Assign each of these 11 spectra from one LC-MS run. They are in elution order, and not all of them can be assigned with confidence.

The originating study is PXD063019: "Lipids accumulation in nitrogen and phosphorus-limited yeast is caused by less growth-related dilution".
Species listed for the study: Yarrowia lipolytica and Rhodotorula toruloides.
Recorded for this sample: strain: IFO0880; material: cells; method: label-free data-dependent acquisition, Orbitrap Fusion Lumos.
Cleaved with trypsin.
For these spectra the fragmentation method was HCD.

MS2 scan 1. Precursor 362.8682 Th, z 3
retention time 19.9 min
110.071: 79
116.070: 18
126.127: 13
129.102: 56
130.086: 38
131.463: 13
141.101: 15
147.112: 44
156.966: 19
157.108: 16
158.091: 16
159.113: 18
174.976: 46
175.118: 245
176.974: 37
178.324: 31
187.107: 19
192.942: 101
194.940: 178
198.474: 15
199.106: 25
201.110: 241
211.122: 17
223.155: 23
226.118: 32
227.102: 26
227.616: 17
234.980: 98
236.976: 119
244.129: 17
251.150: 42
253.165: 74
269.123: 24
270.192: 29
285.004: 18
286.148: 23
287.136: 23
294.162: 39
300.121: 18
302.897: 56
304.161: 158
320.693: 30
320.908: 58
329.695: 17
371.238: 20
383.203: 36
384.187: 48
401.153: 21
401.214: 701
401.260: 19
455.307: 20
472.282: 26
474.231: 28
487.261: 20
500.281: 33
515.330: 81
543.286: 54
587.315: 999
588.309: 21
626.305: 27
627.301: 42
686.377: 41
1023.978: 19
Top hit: IRTTDVPER (prob. 0.99)
Molecular formula: C45H79N15O16
Fragment annotation: 157.108 y1-H2O, 158.091 y1-NH3, 175.118 y1, 199.106 internal-PE-CO, 201.110 y3++, 227.102 internal-PE, 253.165 b2-NH3, 270.192 b2, 286.148 y2-H2O, 287.136 y2-NH3, 294.162 b5++, 304.161 y2, 371.238 b3, 383.203 y3-H2O, 384.187 y3-NH3, 401.214 y3, 472.282 b4, 474.231 internal-RTTD, 487.261 y8++, 500.281 y4, 587.315 b5, 686.377 b6

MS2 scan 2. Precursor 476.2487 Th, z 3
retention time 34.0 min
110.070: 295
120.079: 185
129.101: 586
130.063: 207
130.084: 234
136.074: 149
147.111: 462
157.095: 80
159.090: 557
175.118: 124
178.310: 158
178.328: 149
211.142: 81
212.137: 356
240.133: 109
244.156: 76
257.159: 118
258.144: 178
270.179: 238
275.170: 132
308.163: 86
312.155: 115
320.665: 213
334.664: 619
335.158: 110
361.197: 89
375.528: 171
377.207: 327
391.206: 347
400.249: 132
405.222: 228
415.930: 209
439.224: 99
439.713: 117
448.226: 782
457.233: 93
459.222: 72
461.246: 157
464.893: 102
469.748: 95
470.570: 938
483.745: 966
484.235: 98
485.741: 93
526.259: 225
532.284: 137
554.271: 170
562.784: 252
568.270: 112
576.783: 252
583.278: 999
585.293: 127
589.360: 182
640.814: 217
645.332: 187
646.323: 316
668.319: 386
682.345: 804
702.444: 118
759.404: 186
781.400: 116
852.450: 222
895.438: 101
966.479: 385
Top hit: HRYPNLNAWQK (prob. 0.99)
Molecular formula: C65H95N21O16
Fragment annotation: 110.070 imm. H, 129.101 y1-H2O, 130.084 y1-NH3, 136.074 imm. Y, 147.111 y1, 159.090 imm. W, 257.159 y2-H2O, 258.144 y2-NH3, 275.170 y2, 334.664 b5++, 391.206 b6++, 439.224 b7-H2O++, 439.713 b7-NH3++, 448.226 b7++, 457.233 b3, 461.246 y3, 470.570 prec-NH3+++, 483.745 b8++, 532.284 y4, 554.271 b4, 568.270 b9-NH3++, 576.783 b9++, 640.814 b10++, 645.332 y10++, 646.323 y5, 668.319 b5, 759.404 y6, 781.400 b6, 895.438 b7, 966.479 b8

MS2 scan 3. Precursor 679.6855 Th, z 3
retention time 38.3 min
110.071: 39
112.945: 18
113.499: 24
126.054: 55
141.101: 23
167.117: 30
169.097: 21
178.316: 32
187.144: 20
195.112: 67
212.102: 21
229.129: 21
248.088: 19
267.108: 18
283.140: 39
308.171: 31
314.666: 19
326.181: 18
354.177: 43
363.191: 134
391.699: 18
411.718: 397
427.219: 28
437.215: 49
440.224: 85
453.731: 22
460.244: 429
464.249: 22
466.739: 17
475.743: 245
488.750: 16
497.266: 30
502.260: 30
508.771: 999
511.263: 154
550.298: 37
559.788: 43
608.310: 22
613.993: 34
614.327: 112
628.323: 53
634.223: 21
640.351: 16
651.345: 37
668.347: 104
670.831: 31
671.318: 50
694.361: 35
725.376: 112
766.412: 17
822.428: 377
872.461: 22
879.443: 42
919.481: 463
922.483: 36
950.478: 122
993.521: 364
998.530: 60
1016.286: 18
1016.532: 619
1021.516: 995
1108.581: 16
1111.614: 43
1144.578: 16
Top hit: GANRTPAPGGAAPPPPPMAGPR (prob. 0.90)
Molecular formula: C88H141N29O25S
Fragment annotation: 141.101 internal-PA-CO, 167.117 internal-PP-CO, 169.097 internal-PA, 195.112 internal-PP, 212.102 internal-PGG, 283.140 internal-APGG, 314.666 y6++, 354.177 internal-PGGAA, 363.191 y7++, 411.718 b9++, 440.224 b10++, 460.244 y9++, 466.739 b11-H2O++, 475.743 b11++, 502.260 b12-H2O++, 508.771 y10++, 511.263 b12++, 559.788 b13++, 608.310 b14++, 628.323 y6, 640.351 a7, 668.347 b7, 725.376 y7, 822.428 b9, 879.443 b10, 919.481 y9, 922.483 a11, 950.478 b11, 993.521 a12, 1016.532 y10, 1021.516 b12

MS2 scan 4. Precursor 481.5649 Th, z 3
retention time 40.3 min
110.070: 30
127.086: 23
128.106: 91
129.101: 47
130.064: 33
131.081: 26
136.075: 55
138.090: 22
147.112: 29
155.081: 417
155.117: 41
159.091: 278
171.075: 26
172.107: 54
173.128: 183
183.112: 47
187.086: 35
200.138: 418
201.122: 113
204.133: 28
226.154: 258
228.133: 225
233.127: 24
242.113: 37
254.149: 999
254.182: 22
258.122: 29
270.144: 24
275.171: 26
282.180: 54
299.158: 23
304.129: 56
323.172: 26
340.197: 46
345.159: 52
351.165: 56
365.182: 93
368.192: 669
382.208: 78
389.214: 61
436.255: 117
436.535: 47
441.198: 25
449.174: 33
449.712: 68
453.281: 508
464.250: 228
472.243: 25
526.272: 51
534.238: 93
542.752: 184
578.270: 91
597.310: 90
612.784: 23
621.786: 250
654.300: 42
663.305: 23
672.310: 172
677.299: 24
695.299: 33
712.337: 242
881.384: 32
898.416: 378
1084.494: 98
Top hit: VTSAWWDAHNAGK (prob. 0.99)
Molecular formula: C65H91N19O19
Fragment annotation: 110.070 imm. H, 129.101 y1-H2O, 138.090 y3++, 147.112 y1, 159.091 imm. W, 173.128 a2, 183.112 b2-H2O, 201.122 b2, 204.133 y2, 270.144 b3-H2O, 275.171 y3, 299.158 y6++, 389.214 y4, 441.198 y8-NH3++, 449.712 y8++, 526.272 y5, 534.238 y9-NH3++, 542.752 y9++, 578.270 y10++, 597.310 y6, 612.784 y11-H2O++, 621.786 y11++, 663.305 y12-H2O++, 672.310 y12++, 712.337 y7, 881.384 y8-NH3, 898.416 y8, 1084.494 y9

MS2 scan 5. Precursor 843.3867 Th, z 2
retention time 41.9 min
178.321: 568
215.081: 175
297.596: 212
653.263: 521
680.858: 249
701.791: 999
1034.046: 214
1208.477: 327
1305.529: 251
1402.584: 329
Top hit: AVLPPPDSGDDEGGMTK (prob. 0.60)
Fragment annotation: 653.263 y13++, 701.791 y14++, 1208.477 y12, 1305.529 y13, 1402.584 y14

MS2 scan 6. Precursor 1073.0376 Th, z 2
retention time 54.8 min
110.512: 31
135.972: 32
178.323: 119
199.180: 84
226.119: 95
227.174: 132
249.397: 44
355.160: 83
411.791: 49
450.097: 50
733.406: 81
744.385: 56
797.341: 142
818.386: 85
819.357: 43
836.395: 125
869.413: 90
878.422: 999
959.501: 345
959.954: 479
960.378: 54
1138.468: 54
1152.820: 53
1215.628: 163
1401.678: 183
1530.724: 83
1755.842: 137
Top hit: LIYPQEGEGAQPEGETLSVK (prob. 0.90)
Molecular formula: C94H149N23O34
Fragment annotation: 199.180 a2, 226.119 internal-PQ, 227.174 b2, 355.160 internal-PQE, 733.406 y7, 744.385 b6, 869.413 y17-H2O++, 878.422 y17++, 959.501 y9, 959.954 y18++, 1215.628 y12, 1401.678 y14, 1530.724 y15, 1755.842 y17

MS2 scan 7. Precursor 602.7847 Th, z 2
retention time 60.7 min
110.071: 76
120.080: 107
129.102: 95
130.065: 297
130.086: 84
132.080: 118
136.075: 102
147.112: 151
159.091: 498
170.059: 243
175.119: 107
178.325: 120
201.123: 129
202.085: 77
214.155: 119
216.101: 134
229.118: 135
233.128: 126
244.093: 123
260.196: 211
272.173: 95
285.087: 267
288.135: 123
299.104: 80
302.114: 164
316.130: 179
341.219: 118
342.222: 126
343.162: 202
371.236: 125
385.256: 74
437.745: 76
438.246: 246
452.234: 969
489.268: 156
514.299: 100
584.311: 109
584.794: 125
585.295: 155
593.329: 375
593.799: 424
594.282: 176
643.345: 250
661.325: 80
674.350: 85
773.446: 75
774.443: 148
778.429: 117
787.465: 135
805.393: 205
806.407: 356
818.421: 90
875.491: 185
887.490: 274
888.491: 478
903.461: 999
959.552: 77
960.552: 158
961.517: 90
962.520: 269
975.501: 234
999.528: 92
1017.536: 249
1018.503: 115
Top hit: WDPYEELPR (prob. 0.99)
Molecular formula: C56H77N13O17
Fragment annotation: 136.075 imm. Y, 159.091 imm. W, 175.119 y1, 272.173 y2, 302.114 b2, 385.256 y3, 452.234 y7++, 514.299 y4, 594.282 prec-NH3++, 643.345 y5, 806.407 y6, 903.461 y7, 1018.503 y8

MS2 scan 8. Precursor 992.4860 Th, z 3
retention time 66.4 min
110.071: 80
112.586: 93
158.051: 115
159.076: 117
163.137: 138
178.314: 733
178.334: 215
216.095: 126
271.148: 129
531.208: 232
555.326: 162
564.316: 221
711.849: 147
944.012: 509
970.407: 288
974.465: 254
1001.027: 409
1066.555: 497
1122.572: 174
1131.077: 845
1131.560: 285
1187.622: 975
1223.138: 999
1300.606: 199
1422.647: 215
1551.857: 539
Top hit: DATNEALEMNPTHPTSLANSAALALHTGK (prob. 0.90)
Molecular formula: C125H203N37O45S
Fragment annotation: 110.071 imm. H, 159.076 a2, 531.208 b5, 555.326 y5, 944.012 y19++, 1001.027 y20++, 1066.555 y21++, 1122.572 y22-NH3++, 1131.077 y22++, 1187.622 y23++, 1223.138 y24++, 1551.857 y16

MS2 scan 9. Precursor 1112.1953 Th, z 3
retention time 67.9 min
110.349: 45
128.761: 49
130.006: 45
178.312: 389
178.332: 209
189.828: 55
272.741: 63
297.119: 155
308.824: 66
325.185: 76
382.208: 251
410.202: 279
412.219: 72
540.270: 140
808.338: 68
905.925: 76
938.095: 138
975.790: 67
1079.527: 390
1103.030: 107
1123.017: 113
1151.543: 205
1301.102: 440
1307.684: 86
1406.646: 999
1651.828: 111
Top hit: [-17.0265]-QQGLLPNPMAGPSSLHEQQQMPPPQSTMGHK (prob. 0.60)
Fragment annotation: 297.119 b3, 325.185 internal-LPN, 382.208 a4, 410.202 b4, 540.270 y10++, 1079.527 y10, 1123.017 y20++, 1151.543 y21++, 1301.102 y24++, 1406.646 y26++

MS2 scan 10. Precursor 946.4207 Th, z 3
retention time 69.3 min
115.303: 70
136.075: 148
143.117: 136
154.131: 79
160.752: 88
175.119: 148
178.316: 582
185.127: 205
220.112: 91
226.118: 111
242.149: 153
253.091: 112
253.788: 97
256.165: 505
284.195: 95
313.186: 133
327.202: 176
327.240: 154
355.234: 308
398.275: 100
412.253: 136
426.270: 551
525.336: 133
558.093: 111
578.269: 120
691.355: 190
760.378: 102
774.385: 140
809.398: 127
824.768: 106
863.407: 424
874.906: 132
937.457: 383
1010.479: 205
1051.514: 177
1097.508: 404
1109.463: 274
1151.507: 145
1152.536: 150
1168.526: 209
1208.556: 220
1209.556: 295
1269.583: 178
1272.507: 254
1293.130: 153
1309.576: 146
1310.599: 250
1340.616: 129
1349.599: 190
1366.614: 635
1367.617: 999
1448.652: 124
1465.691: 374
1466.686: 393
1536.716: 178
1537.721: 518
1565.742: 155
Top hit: SHSAYSTPYDYPGAATASFGDLSQMGR (prob. 0.90)
Molecular formula: C123H177N33O43S
Fragment annotation: 136.075 imm. Y, 175.119 y1, 226.118 internal-PGA, 578.269 y5, 691.355 y6, 863.407 y8, 1010.479 y9, 1097.508 y10, 1109.463 b10, 1151.507 y11-NH3, 1168.526 y11, 1269.583 y12, 1272.507 b11, 1340.616 y13, 1366.614 y26-H2O++, 1565.742 y16
Another precursor seems to contribute: ALAVAVGTGYAYETTFEK, 2+, precursor 945.98. Ions: 185.127 b2, 256.165 b3, 355.234 b4, 426.270 b5, 525.336 b6, 1208.556 y10, 1465.691 y13, 1536.716 y14

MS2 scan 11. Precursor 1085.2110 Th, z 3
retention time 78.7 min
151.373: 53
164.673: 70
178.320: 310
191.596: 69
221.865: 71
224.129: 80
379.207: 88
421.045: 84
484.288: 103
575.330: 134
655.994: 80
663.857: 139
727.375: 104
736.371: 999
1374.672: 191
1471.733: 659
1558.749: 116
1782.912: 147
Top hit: LRDVPTLTSM[+15.9949]LTYTSSPPSEQIMNPVGFR (prob. 0.60)
Fragment annotation: 379.207 y3, 484.288 b4, 575.330 y5, 663.857 b12-H2O++, 727.375 y13-H2O++, 736.371 y13++, 1374.672 y12, 1471.733 y13, 1558.749 y14, 1782.912 b16